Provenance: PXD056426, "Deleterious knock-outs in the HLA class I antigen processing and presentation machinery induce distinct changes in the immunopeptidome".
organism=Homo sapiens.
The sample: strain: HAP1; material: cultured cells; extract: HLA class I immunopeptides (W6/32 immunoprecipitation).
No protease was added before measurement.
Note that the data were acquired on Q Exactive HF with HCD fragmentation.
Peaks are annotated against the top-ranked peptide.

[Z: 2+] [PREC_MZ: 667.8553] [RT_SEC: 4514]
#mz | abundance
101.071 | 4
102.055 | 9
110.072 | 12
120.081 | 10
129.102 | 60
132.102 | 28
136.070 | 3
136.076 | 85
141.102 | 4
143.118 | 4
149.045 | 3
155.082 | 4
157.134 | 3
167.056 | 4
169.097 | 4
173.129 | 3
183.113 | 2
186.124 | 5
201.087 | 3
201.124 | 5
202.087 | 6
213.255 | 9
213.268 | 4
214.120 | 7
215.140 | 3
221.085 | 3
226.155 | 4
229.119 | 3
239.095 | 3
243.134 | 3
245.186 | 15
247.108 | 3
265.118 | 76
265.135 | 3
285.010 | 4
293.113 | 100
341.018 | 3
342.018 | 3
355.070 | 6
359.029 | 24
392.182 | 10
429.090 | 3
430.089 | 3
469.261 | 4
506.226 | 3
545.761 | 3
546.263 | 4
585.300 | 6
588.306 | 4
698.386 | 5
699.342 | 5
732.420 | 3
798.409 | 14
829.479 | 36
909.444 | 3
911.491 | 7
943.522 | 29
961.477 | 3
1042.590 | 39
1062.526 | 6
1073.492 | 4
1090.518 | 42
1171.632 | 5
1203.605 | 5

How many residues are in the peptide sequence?
11 residues in total.

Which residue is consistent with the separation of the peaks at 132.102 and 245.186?
Observed 113.084, residue mass 113.084, matched to leucine or isoleucine (L/I).

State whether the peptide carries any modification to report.
No, none.

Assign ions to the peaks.
102.055  imm E
132.102  y1
136.076  imm Y
186.124  int. VN-CO
201.124  int. EV-CO
214.120  int. VN
215.140  int. EI-CO
229.119  int. EV
243.134  int. EI
245.186  y2
265.118  a2
293.113  b2
392.182  b3
506.226  b4
545.761  b9 2+
546.263  b9 2+ 13C
585.300  int. PRTTE
698.386  int. PRTTEI
732.420  y6
829.479  y7
943.522  y8
961.477  b8
1042.590  y9
1062.526  a9
1073.492  b9-NH3
1090.518  b9
1171.632  y10
1203.605  b10

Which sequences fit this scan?
YEVNPRTTEIL, secure, 99%